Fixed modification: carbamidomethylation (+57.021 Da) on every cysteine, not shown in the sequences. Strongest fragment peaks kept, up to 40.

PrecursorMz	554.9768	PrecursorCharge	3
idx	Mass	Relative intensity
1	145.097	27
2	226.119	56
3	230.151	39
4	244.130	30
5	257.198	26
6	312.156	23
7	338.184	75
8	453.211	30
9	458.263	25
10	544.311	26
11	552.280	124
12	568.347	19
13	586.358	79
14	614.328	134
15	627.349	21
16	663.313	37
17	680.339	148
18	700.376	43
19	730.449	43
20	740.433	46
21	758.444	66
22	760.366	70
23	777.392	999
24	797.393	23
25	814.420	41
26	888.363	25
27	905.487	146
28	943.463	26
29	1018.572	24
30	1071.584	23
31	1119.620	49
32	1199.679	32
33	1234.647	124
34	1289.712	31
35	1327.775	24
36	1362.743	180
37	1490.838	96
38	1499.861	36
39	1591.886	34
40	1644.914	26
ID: ATKKDTIKPQVDRY
Confidence: 99%
Modified residues: none
Molecular formula: C73H123N21O23
Calculated mass: 1661.9101 Da
Bond coverage: 12 of 13
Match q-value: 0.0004
Precursor neutral mass: 1661.909 Da
Cleavage: one end was not made by the enzyme
Order taken from the database: R13-Y14
Peak labels: 777.392 = y6, 1362.743 = y11, 680.339 = y5, 905.487 = y7, 1234.647 = y10, 552.280 = y4, 1490.838 = y12, 338.184 = y2, 760.366 = y6-NH3, 758.444 = b7, 226.119 = int. PQ, 1119.620 = y9, 740.433 = b7-H2O, 730.449 = a7, 230.151 = int. TK, 663.313 = y5-NH3, 1591.886 = y13, 453.211 = y3, 244.130 = int. KD, 145.097 = a2, 544.311 = b5, 257.198 = int. KK, 458.263 = int. KDTI, 1018.572 = y8, 627.349 = b6-H2O

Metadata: The biological source of the sample is Caenorhabditis elegans. The sample: strain: syp-4::ha(ie29); gfp::cosa-1(meIs8); genotype: HA-tagged SYP-4, GFP-tagged COSA-1; material: meiotic nuclei from germline; time: young adult (48 hours after L1); medium: peptone-enriched nematode growth medium with E. coli OP50; treatment: bait: anti-HA antibody (SYP-4::HA); extract: anti-HA immunoprecipitation, in-gel digestion. Protease for the digest: chymotrypsin.